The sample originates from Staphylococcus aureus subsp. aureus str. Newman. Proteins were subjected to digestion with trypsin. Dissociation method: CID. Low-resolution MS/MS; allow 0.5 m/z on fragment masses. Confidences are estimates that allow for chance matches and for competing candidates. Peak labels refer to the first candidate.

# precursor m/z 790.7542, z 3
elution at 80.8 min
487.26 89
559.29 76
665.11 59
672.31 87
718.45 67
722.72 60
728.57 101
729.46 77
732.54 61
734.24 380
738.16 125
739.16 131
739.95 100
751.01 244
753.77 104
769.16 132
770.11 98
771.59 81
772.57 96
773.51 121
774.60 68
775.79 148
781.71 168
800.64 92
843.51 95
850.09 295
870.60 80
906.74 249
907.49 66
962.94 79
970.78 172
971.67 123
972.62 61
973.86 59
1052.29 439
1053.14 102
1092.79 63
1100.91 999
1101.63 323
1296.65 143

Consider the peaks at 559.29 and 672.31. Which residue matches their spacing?
The spacing comes out at 113.02. That corresponds to leucine or isoleucine (L/I), residue mass 113.08.

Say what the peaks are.
487.26 y4 | 559.29 b4 | 665.11 y11²⁺ | 672.31 b5 | 722.72 y12²⁺ | 734.24 y19³⁺ | 751.01 y13²⁺ | 771.59 b6 | 800.64 y14²⁺ | 843.51 y7 | 850.09 y15²⁺ | 870.60 b7 | 906.74 y16²⁺ | 970.78 y17²⁺ | 1052.29 y18²⁺ | 1100.91 y19²⁺

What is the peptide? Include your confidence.
[+57.0215]-IPYQIVVGDKEVENNQVNVR (good)

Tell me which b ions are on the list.
b4, b5, b6 and b7.